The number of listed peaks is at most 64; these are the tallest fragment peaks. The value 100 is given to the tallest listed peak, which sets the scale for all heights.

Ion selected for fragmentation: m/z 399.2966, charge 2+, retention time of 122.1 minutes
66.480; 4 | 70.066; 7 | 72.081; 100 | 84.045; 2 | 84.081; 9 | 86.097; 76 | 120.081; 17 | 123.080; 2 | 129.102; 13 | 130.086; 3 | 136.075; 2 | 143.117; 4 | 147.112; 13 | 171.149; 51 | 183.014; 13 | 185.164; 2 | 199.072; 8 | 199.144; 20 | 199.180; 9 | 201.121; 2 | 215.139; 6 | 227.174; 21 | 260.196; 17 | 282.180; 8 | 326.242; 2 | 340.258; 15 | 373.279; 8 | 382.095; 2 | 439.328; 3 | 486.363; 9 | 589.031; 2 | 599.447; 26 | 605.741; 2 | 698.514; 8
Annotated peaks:
y1 +K 147.112
y2 +L 260.196
y3 +I 373.279
y4 +L 486.363
y5 +L 599.447
y6 +V 698.514
b2 +VV 199.144
y1-H2O 129.102
y1-NH3 130.086
a2 171.149
internal LL-CO 199.180
internal LL 227.174
internal VLL 326.242
internal LLI 340.258
internal VLLI 439.328
imm(V) 72.081
imm(K-NH3) 84.081
imm(L/I) 86.097
Possible identities:
1) VVLLILK: near certain
Modified residues: none; Formula: C40H76N8O8; Calculated mass: 796.5786 Da; Mass error: +0.0 ppm; Matched intensity: 82%; Protein match: ABC1 family protein MCP2 (MCP2, Q06567)

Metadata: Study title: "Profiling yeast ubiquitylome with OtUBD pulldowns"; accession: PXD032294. The sample comes from Saccharomyces cerevisiae. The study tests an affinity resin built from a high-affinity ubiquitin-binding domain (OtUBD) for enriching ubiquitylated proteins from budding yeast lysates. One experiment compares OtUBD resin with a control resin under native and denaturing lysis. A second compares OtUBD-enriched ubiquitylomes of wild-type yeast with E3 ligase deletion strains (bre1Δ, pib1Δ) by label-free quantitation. Peptides were produced with trypsin as the protease. Measurements were performed with Q Exactive as the instrument.